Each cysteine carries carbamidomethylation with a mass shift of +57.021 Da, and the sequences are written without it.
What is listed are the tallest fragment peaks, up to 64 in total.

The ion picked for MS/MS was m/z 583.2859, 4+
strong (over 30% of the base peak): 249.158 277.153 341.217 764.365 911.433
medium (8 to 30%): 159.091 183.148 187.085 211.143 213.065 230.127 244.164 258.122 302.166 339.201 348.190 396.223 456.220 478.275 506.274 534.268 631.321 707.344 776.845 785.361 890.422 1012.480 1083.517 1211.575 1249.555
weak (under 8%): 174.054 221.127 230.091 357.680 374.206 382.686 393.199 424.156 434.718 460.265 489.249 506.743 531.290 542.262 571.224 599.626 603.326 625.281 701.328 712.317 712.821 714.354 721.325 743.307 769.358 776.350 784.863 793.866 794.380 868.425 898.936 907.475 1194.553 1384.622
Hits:
#1 YIAWPLQGW(kyn)QATFGGGDHPPK	highly likely
PTMs: oxidation to kynurenine on W9 | Molecular formula: C110H152N28O29 | Protein match: Glutathione S-transferase class-mu 26 kDa isozyme (P08515) | Protein's organism: Schistosoma japonicum | Order not shown by the fragments: Y1-I2, Q7-G8, G15-D17, P20-K21
Explained peaks: imm. W (159.09); int PL-CO (183.15); int PL (211.14); int AW-CO (230.13); y2+ (244.16); a2+ (249.16); int AW (258.12); b2+ (277.15); int PLQ (339.20); y3+ (341.22); b3+ (348.19); y8++ (382.69); int PLQG (396.22); y9++ (456.22); y4-H2O+ (460.27); y4+ (478.28); a4+ (506.27); y10++ (506.74); b4+ (534.27); y11++ (542.26); y17+++ (599.63); a5+ (603.33); b5+ (631.32); y13++ (701.33); y7+ (707.34); int PLQGW(kyn)Q (714.35); y14-NH3++ (721.33); y8+ (764.37); y15-H2O++ (784.86); y15-NH3++ (785.36); y15++ (793.87); y17-NH3++ (890.42); y17++ (898.94); y9+ (911.43); y10+ (1012.48); y11+ (1083.52); y12-NH3+ (1194.55); y12+ (1211.58); y13-NH3+ (1384.62)

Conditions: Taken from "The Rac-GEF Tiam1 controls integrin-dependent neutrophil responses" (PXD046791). This sample is of Mus musculus origin. The sample: material: neutrophils; treatment: fMLP; bait GST-Rac1-G15A; extract: GST-Rac1-G15A pull-down, high-pH reversed-phase fractions. Cleaved with trypsin. The peptide ions were fragmented by HCD; the mass spectrometer was Orbitrap Fusion Lumos.